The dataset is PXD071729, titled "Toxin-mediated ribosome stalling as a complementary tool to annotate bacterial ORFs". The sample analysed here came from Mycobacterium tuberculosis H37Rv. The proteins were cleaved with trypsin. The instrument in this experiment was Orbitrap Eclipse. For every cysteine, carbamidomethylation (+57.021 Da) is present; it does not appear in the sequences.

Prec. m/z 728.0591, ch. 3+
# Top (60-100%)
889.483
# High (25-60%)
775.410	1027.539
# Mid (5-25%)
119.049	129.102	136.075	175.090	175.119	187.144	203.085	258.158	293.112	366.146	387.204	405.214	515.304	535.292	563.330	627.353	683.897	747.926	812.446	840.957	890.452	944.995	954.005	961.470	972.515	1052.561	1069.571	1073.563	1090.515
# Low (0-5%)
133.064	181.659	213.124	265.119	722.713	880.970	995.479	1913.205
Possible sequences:
1. KFEPGEGALLAPQSIEPSRR, 0.99
Mods: none; Elemental formula: C96H156N28O30; Precursor error: +0.6 ppm; Share of listed intensity explained: 54%; Backbone bonds with an ion: 12 of 19; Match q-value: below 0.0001; From protein: Probable conserved Mce associated protein (Rv0177, O07421); Position in protein: 6-25; Residues whose order the peaks leave open: G7-A8, L10-A11, Q13-E16, P17-R19
Fragment matches:
y1	175.119
y4++	258.158
b3-H2O	387.204
b3	405.214
y4	515.304
y9++	535.292
y11++	627.353
y12++	683.897
y14++	747.926
y15++	812.446
y16++	840.957
y17-NH3++	880.970
y17++	889.483
y18-H2O++	944.995
y18++	954.005
y8	972.515
y19++	1027.539
y9	1069.571